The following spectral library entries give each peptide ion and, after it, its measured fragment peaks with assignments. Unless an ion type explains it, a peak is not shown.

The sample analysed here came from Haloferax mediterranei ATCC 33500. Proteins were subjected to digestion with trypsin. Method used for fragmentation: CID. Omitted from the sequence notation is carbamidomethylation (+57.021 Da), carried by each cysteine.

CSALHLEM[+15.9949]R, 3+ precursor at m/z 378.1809
<pre>
    Masse 86.10, Int. 24 (immonium L/I)
    Masse 110.07, Int. 73 (immonium H)
    Masse 133.04, Int. 100 (a1)
    Masse 175.12, Int. 32 (y1)
    Masse 220.07, Int. 44 (a2)
    Masse 230.06, Int. 16 (b2-H2O)
    Masse 248.07, Int. 25 (b2)
    Masse 285.13, Int. 22 (b5++)
    Masse 319.11, Int. 31 (b3)
    Masse 324.83, Int. 23 (y8+++)
    Masse 351.17, Int. 54 (y5++)
    Masse 372.17, Int. 45 (p-H2O+++)
    Masse 387.20, Int. 18 (y3-CH4SO)
    Masse 407.72, Int. 76 (y6++)
    Masse 443.23, Int. 50 (y7++)
    Masse 451.19, Int. 31 (y3)
    Masse 486.75, Int. 97 (y8++)
    Masse 500.28, Int. 20 (y4-CH4SO)
    Masse 564.28, Int. 37 (y4)
    Masse 637.34, Int. 37 (y5-CH4SO)
</pre>
Match confidence: high, 99%

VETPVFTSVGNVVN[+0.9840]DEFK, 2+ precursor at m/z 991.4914
<pre>
    Masse 70.06, Int. 25 (immonium P)
    Masse 72.08, Int. 54 (immonium V)
    Masse 147.11, Int. 23 (y1)
    Masse 229.12, Int. 70 (b2)
    Masse 330.16, Int. 87 (b3)
    Masse 508.27, Int. 27 (b5-H2O)
    Masse 728.85, Int. 32 (y13++)
    Masse 752.34, Int. 34 (y6)
    Masse 774.39, Int. 37 (b7)
    Masse 826.91, Int. 100 (y15++)
    Masse 851.41, Int. 42 (y7)
    Masse 868.92, Int. 23 (y16-NH3++)
    Masse 877.43, Int. 52 (y16++)
    Masse 982.49, Int. 49 (p-H2O++)
    Masse 982.99, Int. 84 (p-H2O++ iso1)
    Masse 1022.49, Int. 29 (y9)
    Masse 1121.54, Int. 24 (y10)
    Masse 1208.59, Int. 31 (y11)
    Masse 1456.69, Int. 29 (y13)
    Masse 1652.79, Int. 40 (y15)
</pre>
Match confidence: fairly high, 90%